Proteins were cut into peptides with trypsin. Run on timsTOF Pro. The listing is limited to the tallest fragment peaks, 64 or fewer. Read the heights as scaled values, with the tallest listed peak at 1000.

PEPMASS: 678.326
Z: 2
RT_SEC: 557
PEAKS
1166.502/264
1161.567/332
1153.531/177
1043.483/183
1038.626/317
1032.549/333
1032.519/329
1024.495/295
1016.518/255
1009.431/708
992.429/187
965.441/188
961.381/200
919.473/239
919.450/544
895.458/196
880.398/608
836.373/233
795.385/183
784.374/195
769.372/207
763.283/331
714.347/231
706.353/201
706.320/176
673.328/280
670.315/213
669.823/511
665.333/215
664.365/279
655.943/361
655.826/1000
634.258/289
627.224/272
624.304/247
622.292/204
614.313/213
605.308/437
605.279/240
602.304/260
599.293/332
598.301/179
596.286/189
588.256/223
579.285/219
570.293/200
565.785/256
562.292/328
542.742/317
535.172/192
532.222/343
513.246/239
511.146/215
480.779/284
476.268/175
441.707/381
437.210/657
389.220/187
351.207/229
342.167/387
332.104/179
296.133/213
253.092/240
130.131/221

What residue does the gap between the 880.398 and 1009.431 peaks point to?
The spacing comes out at 129.033. That corresponds to glutamate (E), residue mass 129.043.

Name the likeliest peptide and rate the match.
1) [+57.0215]-HELWQEELSK - 85%

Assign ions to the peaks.
- 476.268: y4
- 605.308: y5
- 919.450: y7
- 1032.549: y8
- 1161.567: y9
- 437.210: b3
- 880.398: b6
- 1009.431: b7
- 605.279: b9^2
- 296.133: a2
- 669.823: p-NH3^2

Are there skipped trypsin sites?
Zero missed sites.

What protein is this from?
Kinesin-associated protein 3 (Kifap3, P70188), residues 234 to 243.